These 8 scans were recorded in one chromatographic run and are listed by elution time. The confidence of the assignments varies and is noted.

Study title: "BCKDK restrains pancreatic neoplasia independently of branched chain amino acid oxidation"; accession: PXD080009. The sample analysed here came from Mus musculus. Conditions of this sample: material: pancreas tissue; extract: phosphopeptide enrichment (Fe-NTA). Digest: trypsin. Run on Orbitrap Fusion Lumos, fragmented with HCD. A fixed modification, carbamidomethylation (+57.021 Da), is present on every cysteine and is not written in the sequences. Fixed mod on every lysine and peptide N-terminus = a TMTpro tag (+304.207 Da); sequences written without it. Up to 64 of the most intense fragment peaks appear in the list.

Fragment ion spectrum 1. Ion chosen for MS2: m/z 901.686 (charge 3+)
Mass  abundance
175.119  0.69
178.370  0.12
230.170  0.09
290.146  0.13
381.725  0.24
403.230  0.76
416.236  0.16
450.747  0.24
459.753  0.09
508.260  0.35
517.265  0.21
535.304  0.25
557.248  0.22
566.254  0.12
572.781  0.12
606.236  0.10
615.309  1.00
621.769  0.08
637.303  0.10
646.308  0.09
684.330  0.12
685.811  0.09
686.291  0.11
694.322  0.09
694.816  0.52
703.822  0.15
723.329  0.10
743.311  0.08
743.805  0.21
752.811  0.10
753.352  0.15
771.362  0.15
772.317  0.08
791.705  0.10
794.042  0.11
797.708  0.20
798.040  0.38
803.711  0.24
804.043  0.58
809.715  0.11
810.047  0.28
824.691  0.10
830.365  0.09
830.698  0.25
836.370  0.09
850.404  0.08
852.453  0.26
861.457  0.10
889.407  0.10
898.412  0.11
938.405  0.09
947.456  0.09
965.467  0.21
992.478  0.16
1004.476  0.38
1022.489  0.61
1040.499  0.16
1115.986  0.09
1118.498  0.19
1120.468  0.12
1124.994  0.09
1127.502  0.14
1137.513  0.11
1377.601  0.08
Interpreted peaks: 175.119 y1, 290.146 y2, 381.725 b4++, 403.230 y3, 416.236 b5-H3PO4++, 535.304 b2, 557.248 b7-H3PO4++, 606.236 b7++, 615.309 y5, 621.769 b8-H3PO4++, 684.330 y6-H3PO4, 686.291 b9-H3PO4++, 743.311 b10-H3PO4++, 771.362 y7-H3PO4, 965.467 y9-H3PO4, 1022.489 y10-H3PO4, 1120.468 y10
Ranked matches:
1. TEARS[Phospho]S[Phospho]DEENGPPSS[Phospho]PDLDR: probable
Explained intensity: 39%

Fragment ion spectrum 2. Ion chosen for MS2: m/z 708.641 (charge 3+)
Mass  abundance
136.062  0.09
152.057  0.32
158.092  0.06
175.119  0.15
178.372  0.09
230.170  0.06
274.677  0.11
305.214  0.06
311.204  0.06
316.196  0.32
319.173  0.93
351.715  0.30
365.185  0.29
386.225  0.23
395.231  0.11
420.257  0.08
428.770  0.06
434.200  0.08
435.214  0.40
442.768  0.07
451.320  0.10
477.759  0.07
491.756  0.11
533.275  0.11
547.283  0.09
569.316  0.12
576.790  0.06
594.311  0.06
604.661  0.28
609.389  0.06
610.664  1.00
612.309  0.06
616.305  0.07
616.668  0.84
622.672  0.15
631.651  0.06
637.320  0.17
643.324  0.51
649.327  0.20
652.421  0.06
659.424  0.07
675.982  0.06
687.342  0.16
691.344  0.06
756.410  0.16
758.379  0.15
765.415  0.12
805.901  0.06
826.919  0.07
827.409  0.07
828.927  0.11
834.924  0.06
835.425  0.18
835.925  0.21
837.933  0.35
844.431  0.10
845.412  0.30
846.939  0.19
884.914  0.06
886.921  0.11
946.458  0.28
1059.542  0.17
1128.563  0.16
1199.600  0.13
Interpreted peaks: 158.092 y1-NH3, 175.119 y1, 274.677 b2++, 305.214 whole tag, 316.196 b3-H3PO4++, 319.173 y3, 351.715 b4-H3PO4++, 365.185 b3++, 434.200 y4, 435.214 b5-H3PO4++, 491.756 b6-H3PO4++, 547.283 y5, 616.305 y6-H3PO4, 675.982 prec-H3PO4+++, 687.342 y7-H3PO4, 758.379 y8-H3PO4, 845.412 y9-H3PO4, 946.458 y10-H3PO4, 1059.542 y11-H3PO4
Ranked matches:
1. SRT[Phospho]AS[Phospho]LTSAAS[Phospho]IDGSR: favoured
2. S[Phospho]RTAS[Phospho]LTSAAS[Phospho]IDGSR: outside chance
Localization is not certain.

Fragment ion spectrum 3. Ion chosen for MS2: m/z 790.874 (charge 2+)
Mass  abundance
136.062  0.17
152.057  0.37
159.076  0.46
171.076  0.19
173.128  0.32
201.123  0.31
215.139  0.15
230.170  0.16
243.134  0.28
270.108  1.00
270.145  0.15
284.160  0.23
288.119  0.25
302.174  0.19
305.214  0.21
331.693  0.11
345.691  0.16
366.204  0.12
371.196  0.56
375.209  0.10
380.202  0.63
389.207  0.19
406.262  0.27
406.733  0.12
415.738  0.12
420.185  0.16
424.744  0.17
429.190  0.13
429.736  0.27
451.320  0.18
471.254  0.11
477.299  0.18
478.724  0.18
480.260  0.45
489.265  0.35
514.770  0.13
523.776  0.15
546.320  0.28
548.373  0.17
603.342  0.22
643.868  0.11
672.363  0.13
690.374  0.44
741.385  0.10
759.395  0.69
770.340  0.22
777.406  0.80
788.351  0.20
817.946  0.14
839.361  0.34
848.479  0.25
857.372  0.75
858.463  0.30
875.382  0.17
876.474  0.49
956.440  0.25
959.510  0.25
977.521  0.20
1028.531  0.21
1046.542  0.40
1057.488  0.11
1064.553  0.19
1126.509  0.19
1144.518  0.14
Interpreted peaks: 159.076 y2-H2O, 284.160 internal-TSL-H2O, 288.119 y3-H2O, 302.174 internal-TSL, 305.214 whole tag, 406.262 b1, 477.299 b2, 546.320 b3-H3PO4, 603.342 b4-H3PO4, 690.374 b5-H3PO4, 770.340 b5-H2O, 777.406 b6-H3PO4, 788.351 b5, 857.372 b6-H2O, 875.382 b6, 876.474 b7-H3PO4, 956.440 b7-H2O, 977.521 b8-H3PO4, 1057.488 b8-H2O, 1064.553 b9-H3PO4, 1144.518 b9-H2O
Ranked matches:
1. TAS[Phospho]GSSVTSLEGT: secure
Explained intensity: 37%; Peptide ends: one end was not made by the enzyme

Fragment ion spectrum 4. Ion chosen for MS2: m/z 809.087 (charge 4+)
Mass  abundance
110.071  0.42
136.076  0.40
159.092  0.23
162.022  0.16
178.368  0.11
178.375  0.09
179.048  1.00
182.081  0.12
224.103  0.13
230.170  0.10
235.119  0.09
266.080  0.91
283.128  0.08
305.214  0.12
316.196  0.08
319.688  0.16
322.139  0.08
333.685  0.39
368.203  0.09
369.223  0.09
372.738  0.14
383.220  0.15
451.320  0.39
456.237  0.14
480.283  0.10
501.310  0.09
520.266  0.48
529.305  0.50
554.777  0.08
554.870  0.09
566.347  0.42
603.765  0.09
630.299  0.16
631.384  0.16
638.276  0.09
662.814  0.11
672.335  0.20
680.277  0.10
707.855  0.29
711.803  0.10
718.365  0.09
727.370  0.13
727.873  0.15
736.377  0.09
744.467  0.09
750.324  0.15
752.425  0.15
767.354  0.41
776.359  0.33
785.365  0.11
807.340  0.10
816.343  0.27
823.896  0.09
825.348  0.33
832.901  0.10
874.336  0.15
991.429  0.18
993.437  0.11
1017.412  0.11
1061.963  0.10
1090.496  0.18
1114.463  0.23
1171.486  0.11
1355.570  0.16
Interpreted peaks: 110.071 imm. H, 179.048 y1, 266.080 y2, 305.214 whole tag, 316.196 b3-H3PO4++, 372.738 b4-H3PO4++, 456.237 b5-H3PO4++, 520.266 b6-H3PO4++, 603.765 b7-H3PO4++, 631.384 b3-H3PO4, 711.803 b9-H3PO4++, 744.467 b4-H3PO4, 874.336 b12-H2O++, 991.429 b5-H2O, 1017.412 y9, 1114.463 y10, 1171.486 y11, 1355.570 y13
Ranked matches:
1. S[Phospho]RTLS[Phospho]QS[Phospho]SESGTLPSGPPGHTMEVSC: uncertain
2. SRT[Phospho]LS[Phospho]QS[Phospho]SESGTLPSGPPGHTMEVSC: outside chance
3. S[Phospho]RTLS[Phospho]QSS[Phospho]ESGTLPSGPPGHTMEVSC: outside chance
Localization is not certain.

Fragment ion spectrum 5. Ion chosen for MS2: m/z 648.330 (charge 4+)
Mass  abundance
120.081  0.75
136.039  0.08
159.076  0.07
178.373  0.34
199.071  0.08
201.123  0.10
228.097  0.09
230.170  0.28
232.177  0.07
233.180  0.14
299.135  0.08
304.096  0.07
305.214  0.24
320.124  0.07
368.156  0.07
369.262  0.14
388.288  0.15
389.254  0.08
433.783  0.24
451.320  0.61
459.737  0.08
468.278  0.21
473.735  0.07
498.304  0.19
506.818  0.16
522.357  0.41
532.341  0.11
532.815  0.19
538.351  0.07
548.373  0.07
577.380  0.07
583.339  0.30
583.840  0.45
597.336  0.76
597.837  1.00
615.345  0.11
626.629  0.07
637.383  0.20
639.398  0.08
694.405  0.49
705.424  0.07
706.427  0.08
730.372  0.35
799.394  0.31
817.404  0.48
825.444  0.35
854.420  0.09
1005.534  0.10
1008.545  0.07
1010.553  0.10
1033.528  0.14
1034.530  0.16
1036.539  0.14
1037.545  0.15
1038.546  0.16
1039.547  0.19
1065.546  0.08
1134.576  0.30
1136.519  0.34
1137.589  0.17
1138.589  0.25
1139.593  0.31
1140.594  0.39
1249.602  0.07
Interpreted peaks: 120.081 imm. F, 304.096 internal-MGN[Deamidated], 305.214 whole tag, 320.124 internal-FGD, 451.320 y1, 468.278 b1, 522.357 y2, 597.336 b2-H2O, 615.345 b2, 637.383 y3, 694.405 y4, 730.372 b3, 799.394 b4-H2O, 817.404 b4, 825.444 y5, 1136.519 b7, 1249.602 b8
Ranked matches:
1. YFDSFGDLSSASAIMGN[Deamidated]AK: secure
Explained intensity: 43%

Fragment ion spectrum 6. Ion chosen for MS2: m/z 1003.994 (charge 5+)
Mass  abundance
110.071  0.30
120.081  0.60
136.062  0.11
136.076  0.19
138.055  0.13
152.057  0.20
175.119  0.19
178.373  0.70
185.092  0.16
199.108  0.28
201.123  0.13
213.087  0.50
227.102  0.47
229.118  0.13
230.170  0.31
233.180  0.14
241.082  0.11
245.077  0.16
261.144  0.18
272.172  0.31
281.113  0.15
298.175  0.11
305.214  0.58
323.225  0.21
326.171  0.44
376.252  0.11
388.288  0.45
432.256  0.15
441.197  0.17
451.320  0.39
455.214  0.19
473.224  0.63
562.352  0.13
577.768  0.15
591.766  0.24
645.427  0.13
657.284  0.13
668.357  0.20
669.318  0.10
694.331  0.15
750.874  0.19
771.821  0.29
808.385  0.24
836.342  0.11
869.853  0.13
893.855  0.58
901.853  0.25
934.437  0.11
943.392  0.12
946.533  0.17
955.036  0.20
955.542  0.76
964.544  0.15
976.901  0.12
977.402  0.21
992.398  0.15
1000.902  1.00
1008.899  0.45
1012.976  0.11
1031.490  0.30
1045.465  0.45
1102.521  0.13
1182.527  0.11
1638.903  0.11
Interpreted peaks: 110.071 imm. H, 120.081 imm. F, 261.144 y2, 305.214 whole tag, 326.171 internal-DLP, 441.197 internal-PEVD, 455.214 y4-H2O, 473.224 y4, 591.766 b7++, 657.284 b8++, 668.357 b3, 771.821 b11++, 836.342 b12++, 893.855 b13++, 943.392 b14++, 1000.902 b15++, 1045.465 b6, 1182.527 b7
Ranked matches:
1. FSEMMDHMGGDEDVDLPEVDGADDDS[Phospho]QDS[Phospho]DDEKM[Oxidation]PDLE as its M+1 isotope: uncertain
2. FSEMMDHMGGDEDVDLP[Oxidation]EVDGADDDS[Phospho]QDS[Phospho]DDEKMPDLE as its M+1 isotope: outside chance
Localization is not certain.

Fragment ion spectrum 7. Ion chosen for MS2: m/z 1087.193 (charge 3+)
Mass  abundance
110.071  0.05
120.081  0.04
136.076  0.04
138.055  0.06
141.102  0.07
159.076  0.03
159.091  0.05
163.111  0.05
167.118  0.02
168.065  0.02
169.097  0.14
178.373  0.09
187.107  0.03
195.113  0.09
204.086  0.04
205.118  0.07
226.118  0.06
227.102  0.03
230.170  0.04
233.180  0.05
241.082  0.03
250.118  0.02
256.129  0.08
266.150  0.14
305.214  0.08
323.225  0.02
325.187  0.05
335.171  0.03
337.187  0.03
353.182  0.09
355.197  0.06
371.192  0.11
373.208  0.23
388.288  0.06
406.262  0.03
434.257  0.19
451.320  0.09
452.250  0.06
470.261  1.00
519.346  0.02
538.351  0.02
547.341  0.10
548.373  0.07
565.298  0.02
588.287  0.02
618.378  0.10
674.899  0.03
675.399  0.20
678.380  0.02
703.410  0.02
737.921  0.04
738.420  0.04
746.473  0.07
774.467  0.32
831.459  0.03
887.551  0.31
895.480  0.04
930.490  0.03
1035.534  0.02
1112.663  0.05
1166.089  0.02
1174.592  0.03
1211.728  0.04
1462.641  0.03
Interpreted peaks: 110.071 imm. H, 141.102 internal-AP-CO, 159.076 internal-SA, 159.091 imm. W, 167.118 internal-PP-CO, 169.097 internal-AP, 187.107 y2-H2O, 195.113 internal-PP, 205.118 y2, 226.118 internal-PQ, 256.129 internal-SAP, 266.150 internal-APP, 305.214 whole tag, 325.187 internal-PQV, 337.187 internal-APPA, 353.182 internal-SAPP, 355.197 y4-H2O, 373.208 y4, 406.262 a1, 434.257 b1, 452.250 y5-H2O, 470.261 y5, 519.346 a2, 547.341 b2, 618.378 b3, 674.899 b10++, 675.399 b4, 703.410 b11++, 737.921 b12-H3PO4++, 738.420 b12-H3PO4++ M+1, 746.473 a5, 774.467 b5, 887.551 b6, 895.480 b14-H3PO4++, 1112.663 b8, 1174.592 b19-H3PO4++, 1211.728 b9
Ranked matches:
1. ELAGVLPQVHGS[Phospho]WESLNEDWSAPPASV: secure
Explained intensity: 79%; Peptide ends: one end was not made by the enzyme

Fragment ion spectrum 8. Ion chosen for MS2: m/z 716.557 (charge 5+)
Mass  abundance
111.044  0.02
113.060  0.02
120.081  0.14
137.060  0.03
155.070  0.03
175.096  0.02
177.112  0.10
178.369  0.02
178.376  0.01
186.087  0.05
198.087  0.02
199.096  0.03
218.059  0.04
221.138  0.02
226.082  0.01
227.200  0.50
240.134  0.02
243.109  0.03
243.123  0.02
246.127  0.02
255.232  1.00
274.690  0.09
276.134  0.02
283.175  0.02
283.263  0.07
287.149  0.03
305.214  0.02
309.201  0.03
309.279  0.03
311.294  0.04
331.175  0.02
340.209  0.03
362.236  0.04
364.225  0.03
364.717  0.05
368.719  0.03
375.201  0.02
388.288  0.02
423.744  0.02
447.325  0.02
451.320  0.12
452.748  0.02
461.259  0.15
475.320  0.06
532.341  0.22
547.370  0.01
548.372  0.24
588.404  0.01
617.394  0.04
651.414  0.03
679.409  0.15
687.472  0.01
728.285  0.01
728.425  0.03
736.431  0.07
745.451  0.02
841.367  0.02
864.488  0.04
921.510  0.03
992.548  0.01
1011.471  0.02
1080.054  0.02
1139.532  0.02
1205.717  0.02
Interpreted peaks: 120.081 imm. F, 186.087 internal-GAG, 243.109 internal-GQG, 274.690 y2++, 305.214 whole tag, 309.201 y3-H3PO4++, 362.236 b1, 375.201 internal-IGFG, 447.325 a2, 451.320 y1, 475.320 b2, 532.341 b3, 548.372 y2, 617.394 y3-H3PO4, 651.414 a4, 679.409 b4, 736.431 b5, 745.451 y4-H3PO4, 864.488 b6, 921.510 b7, 992.548 b8, 1080.054 y17-H3PO4++
Ranked matches:
1. GIGFGQGAGCLSTDTGEHLGLQFQQS[Phospho]PK: probable
Explained intensity: 35%